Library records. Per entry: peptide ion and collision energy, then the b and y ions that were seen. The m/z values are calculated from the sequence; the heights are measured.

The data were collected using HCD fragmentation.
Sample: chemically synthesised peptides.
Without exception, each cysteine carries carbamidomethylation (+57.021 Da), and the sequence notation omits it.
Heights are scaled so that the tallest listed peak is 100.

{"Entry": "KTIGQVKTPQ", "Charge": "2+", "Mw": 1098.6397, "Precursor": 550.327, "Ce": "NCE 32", "mz_array": [147.076, 230.150, 244.129, 343.234, 345.177, 473.272, 477.293, 528.314, 572.340, 627.382, 755.477, 757.420, 856.525, 870.504, 971.552], "intensity_array": [19, 6, 100, 4, 13, 10, 5, 7, 5, 26, 11, 14, 18, 10, 8], "assignment": ["y1", "b2", "y2", "b3", "y3", "y4", "b9^2", "b5", "y5", "b6", "b7", "y7", "b8", "y8", "y9"]}

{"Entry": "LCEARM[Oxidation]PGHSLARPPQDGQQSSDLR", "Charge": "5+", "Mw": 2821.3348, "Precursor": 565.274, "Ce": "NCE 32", "mz_array": [175.119, 245.635, 274.122, 288.203, 403.230, 466.210, 490.262, 534.739, 577.294, 585.631, 606.635, 631.317, 634.797, 644.977, 663.984, 664.315, 670.316, 705.353, 706.670, 748.366, 749.357, 777.338, 834.427, 850.414, 877.943, 890.433, 931.412, 995.473], "intensity_array": [12, 2, 8, 100, 23, 3, 44, 11, 55, 3, 6, 3, 3, 26, 32, 30, 33, 13, 42, 3, 5, 5, 5, 4, 11, 4, 4, 5], "assignment": ["y1", "y4^2", "b2", "y2", "y3", "b8^2", "y4", "b9^2", "y5", "y16^3", "b16^3", "y17^3", "b11^2", "b17^3", "b18^3", "y12^2", "b12^2", "y6", "b19^3", "b13^2", "b20^3", "b6", "y15^2", "y23^3", "y16^2", "y8", "b8", "b18^2"]}

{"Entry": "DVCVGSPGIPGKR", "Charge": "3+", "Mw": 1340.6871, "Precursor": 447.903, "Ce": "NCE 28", "mz_array": [175.119, 215.103, 229.148, 285.690, 360.235, 362.727, 375.133, 406.243, 434.754, 457.288, 474.202, 484.288, 531.223, 564.303, 570.372, 618.255, 627.394, 724.446, 772.329, 811.478, 868.500], "intensity_array": [10, 25, 37, 1, 5, 83, 20, 10, 39, 100, 1, 22, 1, 43, 4, 1, 10, 55, 3, 4, 42], "assignment": ["y1", "b2", "y4^2", "y5^2", "y3", "y7^2", "b3", "y8^2", "y9^2", "y4", "b4", "y10^2", "b5", "y11^2", "y5", "b6", "y6", "y7", "b8", "y8", "y9"]}

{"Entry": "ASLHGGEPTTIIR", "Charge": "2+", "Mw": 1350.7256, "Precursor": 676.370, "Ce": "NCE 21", "mz_array": [175.119, 409.219, 466.241, 523.262, 540.793, 597.336, 640.852, 652.305, 700.435, 886.499, 943.521, 1080.580, 1177.621], "intensity_array": [12, 52, 9, 9, 100, 24, 8, 32, 36, 19, 80, 5, 4], "assignment": ["y1", "b4", "b5", "b6", "y10^2", "y11^2", "y12^2", "b7", "y6", "y8", "y9", "y10", "b12"]}

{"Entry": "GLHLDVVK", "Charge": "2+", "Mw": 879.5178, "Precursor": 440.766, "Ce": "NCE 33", "mz_array": [147.113, 171.113, 246.181, 268.645, 308.172, 318.179, 345.250, 355.713, 412.255, 421.256, 460.277, 536.283, 573.361, 635.351, 710.420, 734.420], "intensity_array": [64, 5, 21, 1, 40, 1, 13, 100, 7, 9, 18, 41, 35, 43, 25, 7], "assignment": ["y1", "b2", "y2", "b5^2", "b3", "b6^2", "y3", "y6^2", "y7^2", "b4", "y4", "b5", "y5", "b6", "y6", "b7"]}